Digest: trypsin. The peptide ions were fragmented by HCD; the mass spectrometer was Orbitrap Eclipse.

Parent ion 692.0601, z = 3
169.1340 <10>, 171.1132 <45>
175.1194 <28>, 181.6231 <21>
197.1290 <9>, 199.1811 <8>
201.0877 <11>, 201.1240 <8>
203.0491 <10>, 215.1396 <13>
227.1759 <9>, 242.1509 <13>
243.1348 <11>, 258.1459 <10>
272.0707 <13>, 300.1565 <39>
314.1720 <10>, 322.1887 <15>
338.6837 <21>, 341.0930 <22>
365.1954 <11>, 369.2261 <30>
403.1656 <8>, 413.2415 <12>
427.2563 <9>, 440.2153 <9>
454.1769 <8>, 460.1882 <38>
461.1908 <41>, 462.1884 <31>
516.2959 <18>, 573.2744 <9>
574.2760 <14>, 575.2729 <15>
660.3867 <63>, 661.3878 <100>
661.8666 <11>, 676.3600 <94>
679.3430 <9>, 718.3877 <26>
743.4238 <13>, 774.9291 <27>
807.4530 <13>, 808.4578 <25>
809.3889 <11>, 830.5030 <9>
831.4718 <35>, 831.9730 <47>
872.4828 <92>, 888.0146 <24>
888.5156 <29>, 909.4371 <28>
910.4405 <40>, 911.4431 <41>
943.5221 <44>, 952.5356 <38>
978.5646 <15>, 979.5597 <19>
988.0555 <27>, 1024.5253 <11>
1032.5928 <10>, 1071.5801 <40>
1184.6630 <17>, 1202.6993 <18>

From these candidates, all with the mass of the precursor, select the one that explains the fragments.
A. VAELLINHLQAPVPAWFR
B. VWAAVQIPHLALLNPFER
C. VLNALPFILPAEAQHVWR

A, peptide VAELLINHLQAPVPAWFR.

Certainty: 99%
Fragment assignments: 175.1194 = y1, 322.1887 = y2, 676.3600 = y5, 338.6837 = y5²⁺, 872.4828 = y7, 943.5221 = y8, 1071.5801 = y9, 1184.6630 = y10, 718.3877 = y12²⁺, 774.9291 = y13²⁺, 831.4718 = y14²⁺, 888.0146 = y15²⁺, 952.5356 = y16²⁺, 988.0555 = y17²⁺, 171.1132 = b2, 300.1565 = b3, 413.2415 = b4, 1202.6993 = b11, 169.1340 = int. PV-CO, 197.1290 = int. PV, 199.1811 = int. LL-CO, 201.0877 = int. AE, 215.1396 = int. EL-CO, 227.1759 = int. LL, 242.1509 = int. LQ, 243.1348 = int. EL, 314.1720 = int. AEL, 365.1954 = int. INH, 427.2563 = int. AELL, 831.9730 = y14²⁺ 13C, 888.5156 = y15²⁺ 13C